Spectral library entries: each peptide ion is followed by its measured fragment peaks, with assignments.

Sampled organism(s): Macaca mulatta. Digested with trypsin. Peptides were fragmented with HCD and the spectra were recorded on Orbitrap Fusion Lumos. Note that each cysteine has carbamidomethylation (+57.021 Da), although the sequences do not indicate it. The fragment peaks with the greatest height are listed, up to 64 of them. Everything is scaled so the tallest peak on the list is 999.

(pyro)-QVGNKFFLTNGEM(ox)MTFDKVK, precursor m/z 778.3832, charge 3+
- (178.202, 874)
- (178.223, 991)
- (183.114, 254) "a2"
- (186.895, 160)
- (201.123, 304)
- (226.119, 474)
- (246.181, 241) "y2"
- (283.140, 259)
- (334.108, 276) "GEM(ox) internal"
- (374.276, 258) "y3"
- (480.218, 265)
- (489.306, 252) "y4"
- (493.244, 281) "b5-NH3"
- (508.251, 279) "y8^2"
- (508.754, 315) "y8^2 iso1"
- (510.267, 214) "b5"
- (523.289, 204)
- (551.257, 266)
- (595.813, 232)
- (636.370, 417) "y5"
- (639.340, 250)
- (657.343, 314) "b6"
- (658.321, 314)
- (737.427, 688) "y6"
- (757.374, 502)
- (757.720, 245)
- (772.720, 276) "parent-NH3^3"
- (773.044, 261)
- (787.391, 298) "b7-NH3"
- (804.405, 999) "b7"
- (805.394, 314)
- (866.456, 370)
- (868.456, 558) "y7"
- (917.487, 388) "b8"
- (1015.508, 416) "y8"
- (1018.516, 301) "b9"
- (1078.631, 393)
- (1084.682, 671)
- (1201.549, 268) "y10"
- (1315.609, 335) "y11"
Reliability: fairly confident
Close rivals: (pyro)-QVGNKFFLTNGEMM(ox)TFDKVK - doubtful